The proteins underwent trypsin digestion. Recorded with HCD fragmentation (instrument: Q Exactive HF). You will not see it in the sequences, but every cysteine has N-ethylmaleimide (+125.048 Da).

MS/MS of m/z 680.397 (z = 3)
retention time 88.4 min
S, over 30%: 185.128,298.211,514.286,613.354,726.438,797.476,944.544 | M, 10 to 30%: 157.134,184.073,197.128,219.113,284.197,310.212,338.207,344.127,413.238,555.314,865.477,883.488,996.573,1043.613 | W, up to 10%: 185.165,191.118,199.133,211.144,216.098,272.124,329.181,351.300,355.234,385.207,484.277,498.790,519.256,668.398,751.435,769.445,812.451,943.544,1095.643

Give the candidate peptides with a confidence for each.
LAVAEALTNLVFALVTDLR[Label:13C(6)15N(4)]
ID confidence: almost certain

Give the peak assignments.
a2	157.134
b2	185.128
internal-FA-28	191.118
internal-TN	216.098
internal-FA	219.113
internal-AEA	272.124
b3	284.197
y2	298.211
internal-LTN	329.181
b4	355.234
internal-AEAL	385.207
y3	413.238
b5	484.277
y4	514.286
b6	555.314
y5	613.354
b7	668.398
y6	726.438
b8-18	751.435
b8	769.445
y7	797.476
b9-18	865.477
b9	883.488
y8	944.544
b10	996.573
y9	1043.613
b11	1095.643

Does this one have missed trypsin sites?
Missed sites: 0.

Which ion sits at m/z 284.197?
The ion b3 accounts for m/z 284.197: the first 3 residues (LAV), charge 1+.

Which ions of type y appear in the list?
y2, y3, y4, y5, y6, y7, y8 and y9.

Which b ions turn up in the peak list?
b2, b3, b4, b5, b6, b7, b8, b9, b10 and b11.